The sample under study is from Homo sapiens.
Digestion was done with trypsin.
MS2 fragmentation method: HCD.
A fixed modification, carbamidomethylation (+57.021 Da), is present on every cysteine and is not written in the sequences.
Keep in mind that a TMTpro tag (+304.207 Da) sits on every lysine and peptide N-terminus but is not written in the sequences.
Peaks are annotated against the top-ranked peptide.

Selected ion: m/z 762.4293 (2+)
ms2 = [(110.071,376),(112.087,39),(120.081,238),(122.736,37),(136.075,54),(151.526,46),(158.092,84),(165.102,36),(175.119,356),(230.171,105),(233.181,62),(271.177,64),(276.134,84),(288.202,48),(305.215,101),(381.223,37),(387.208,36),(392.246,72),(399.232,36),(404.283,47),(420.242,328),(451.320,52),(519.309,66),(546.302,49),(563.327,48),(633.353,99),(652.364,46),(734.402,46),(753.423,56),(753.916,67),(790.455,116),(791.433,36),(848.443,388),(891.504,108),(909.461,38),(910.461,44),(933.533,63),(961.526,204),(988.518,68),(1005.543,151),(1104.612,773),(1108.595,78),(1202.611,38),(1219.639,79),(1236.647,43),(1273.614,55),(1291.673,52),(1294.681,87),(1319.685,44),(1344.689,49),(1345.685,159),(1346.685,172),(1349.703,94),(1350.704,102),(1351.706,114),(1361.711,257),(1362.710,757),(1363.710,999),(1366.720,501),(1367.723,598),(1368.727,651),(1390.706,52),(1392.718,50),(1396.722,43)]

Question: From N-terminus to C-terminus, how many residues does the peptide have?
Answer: A total of 11 residues.

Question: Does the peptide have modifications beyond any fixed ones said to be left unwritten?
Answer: No modifications to list.

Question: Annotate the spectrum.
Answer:
- y(1) +R, 175.119
- y(2) +L, 288.202
- y(4) +FQ, 563.327
- y(7) +GGI, 790.455
- y(8) +T, 891.504
- y(9) +N, 1005.543
- y(10) +V, 1104.612
- b(1) +D, 420.242
- b(2) +V, 519.309
- b(3) +N, 633.353
- b(4) +T, 734.402
- b(6) +GG, 848.443
- b(7) +I, 961.526
- b(8) +F, 1108.595
- b(9) +Q, 1236.647
- y(1)-NH3, 158.092
- y(2)-NH3, 271.177
- y(3)-NH3, 399.232
- y(4)-NH3, 546.302
- y(9)-NH3, 988.518
- b(9)-NH3, 1219.639
- a(1), 392.246
- a(7), 933.533
- precursor-H2O(2+), 753.423
- precursor-NH3(2+), 753.916
- imm R-NH3, 112.087
- imm F, 120.081
- tag ion, 305.215

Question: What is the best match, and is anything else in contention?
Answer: DVNTGGIFQLR
Estimated probability: 99%
Other contenders: none close

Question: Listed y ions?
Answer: y1, y2, y4, y7, y8, y9 and y10.

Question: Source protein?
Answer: Kinesin-like protein KIF13A (KIF13A, Q9H1H9), residues 1014 to 1024.